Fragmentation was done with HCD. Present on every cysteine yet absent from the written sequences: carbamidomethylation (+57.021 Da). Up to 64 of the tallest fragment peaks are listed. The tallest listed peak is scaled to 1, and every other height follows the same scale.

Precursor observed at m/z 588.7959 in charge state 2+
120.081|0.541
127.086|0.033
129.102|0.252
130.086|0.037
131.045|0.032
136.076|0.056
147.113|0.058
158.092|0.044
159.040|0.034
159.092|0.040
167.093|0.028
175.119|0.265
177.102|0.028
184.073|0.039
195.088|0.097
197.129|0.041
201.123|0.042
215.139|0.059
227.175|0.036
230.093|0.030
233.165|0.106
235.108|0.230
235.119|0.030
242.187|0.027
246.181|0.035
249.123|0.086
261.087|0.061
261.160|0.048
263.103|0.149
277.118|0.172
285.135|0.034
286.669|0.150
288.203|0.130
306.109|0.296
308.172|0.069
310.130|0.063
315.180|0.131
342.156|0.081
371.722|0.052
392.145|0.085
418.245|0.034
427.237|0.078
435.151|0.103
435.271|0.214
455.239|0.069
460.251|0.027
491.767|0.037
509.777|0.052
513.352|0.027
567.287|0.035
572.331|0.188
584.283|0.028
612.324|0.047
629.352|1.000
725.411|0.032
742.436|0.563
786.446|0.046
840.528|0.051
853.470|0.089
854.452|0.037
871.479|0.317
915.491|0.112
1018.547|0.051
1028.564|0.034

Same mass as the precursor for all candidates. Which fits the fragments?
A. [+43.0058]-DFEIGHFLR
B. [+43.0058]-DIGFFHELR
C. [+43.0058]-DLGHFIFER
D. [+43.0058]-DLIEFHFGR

[+43.0058]-DFEIGHFLR, option A. Looking at matched b and y ions, we get 15 for A, 5 for B, 4 for C and 4 for D.

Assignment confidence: 99%
Annotated peaks: 175.119 [y1 +R]; 288.203 [y2 +L]; 435.271 [y3 +F]; 572.331 [y4 +H]; 286.669 [y4(2+)]; 629.352 [y5 +G]; 315.180 [y5(2+)]; 742.436 [y6 +I]; 371.722 [y6(2+)]; 871.479 [y7 +E]; 1018.547 [y8 +F]; 509.777 [y8(2+)]; 159.040 [b1 +[+43.0058]-D]; 306.109 [b2 +F]; 435.151 [b3 +E]; 158.092 [y1-NH3]; 418.245 [y3-NH3]; 612.324 [y5-NH3]; 725.411 [y6-NH3]; 853.470 [y7-H2O]; 854.452 [y7-NH3]; 427.237 [y7-H2O(2+)]; 131.045 [a1]; 167.093 [GH-CO internal]; 195.088 [GH internal]; 233.165 [FL-CO internal]; 249.123 [FE-CO internal]; 261.160 [FL internal]; 277.118 [FE internal]; 285.135 [HF internal]; 308.172 [IGH internal]; 342.156 [GHF internal]; 455.239 [IGHF internal]; 120.081 [imm F]